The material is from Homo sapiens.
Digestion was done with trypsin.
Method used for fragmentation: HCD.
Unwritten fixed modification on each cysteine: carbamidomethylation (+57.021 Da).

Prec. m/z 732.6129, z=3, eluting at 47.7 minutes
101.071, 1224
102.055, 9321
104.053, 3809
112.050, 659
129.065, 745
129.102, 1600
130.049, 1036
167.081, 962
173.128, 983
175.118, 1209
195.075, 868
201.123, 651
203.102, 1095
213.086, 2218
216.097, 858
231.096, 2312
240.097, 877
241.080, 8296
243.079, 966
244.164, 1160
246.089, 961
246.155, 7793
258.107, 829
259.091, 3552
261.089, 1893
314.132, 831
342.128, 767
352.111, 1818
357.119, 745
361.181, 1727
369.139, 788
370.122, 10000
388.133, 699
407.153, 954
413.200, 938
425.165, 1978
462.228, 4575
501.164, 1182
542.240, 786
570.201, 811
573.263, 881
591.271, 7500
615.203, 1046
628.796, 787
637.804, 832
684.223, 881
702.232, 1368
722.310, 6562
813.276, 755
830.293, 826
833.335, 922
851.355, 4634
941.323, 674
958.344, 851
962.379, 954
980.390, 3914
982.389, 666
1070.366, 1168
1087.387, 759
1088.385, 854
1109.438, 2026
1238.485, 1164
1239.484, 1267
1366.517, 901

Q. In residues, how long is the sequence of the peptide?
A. It has 18 residues.

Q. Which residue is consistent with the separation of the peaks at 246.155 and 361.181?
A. Observed 115.026, residue mass 115.027, matched to aspartate (D).

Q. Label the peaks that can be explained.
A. {"y1 +R": 175.12, "y2 +A": 246.16, "y3 +D": 361.18, "y4 +T": 462.23, "y5 +E": 591.27, "y6 +M": 722.31, "y7 +E": 851.36, "y8 +E": 980.39, "y9 +E": 1109.44, "y10 +E": 1238.49, "y11 +Q": 1366.52, "b2 +[Gln->pyro-Glu]-QE": 241.08, "b3 +E": 370.12, "b4 +M": 501.16, "b5 +N": 615.20, "b6 +S": 702.23, "b7 +Q": 830.29, "b8 +Q": 958.34, "b9 +E": 1087.39, "y5-H2O": 573.26, "y7-H2O": 833.34, "y8-H2O": 962.38, "b3-H2O": 352.11, "b6-H2O": 684.22, "b7-NH3": 813.28, "b8-NH3": 941.32, "b9-NH3": 1070.37, "a2": 213.09, "a3": 342.13, "int. ET-CO": 203.10, "int. SQ": 216.10, "int. ET": 231.10, "int. QE-H2O": 240.10, "int. EM-H2O": 243.08, "int. MN": 246.09, "int. QE": 258.11, "int. EE": 259.09, "int. EM": 261.09, "int. EEE": 388.13, "immonium Q": 101.07, "immonium E": 102.06, "immonium M": 104.05, "b9 iso1": 1088.39, "y10 iso1": 1239.48}

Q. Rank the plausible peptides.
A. [Gln->pyro-Glu]-QEEMNSQQEEEEMETDAR
Probability: 0.99

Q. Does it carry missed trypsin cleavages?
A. None were missed.

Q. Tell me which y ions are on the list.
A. y1, y2, y3, y4, y5, y6, y7, y8, y9, y10 and y11.

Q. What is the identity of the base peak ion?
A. mz=370.122; ion=b3; description=the first 3 residues (QEE), charge 1+

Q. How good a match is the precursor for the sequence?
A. Theory gives m/z 732.6162; the error is then -4.5 ppm.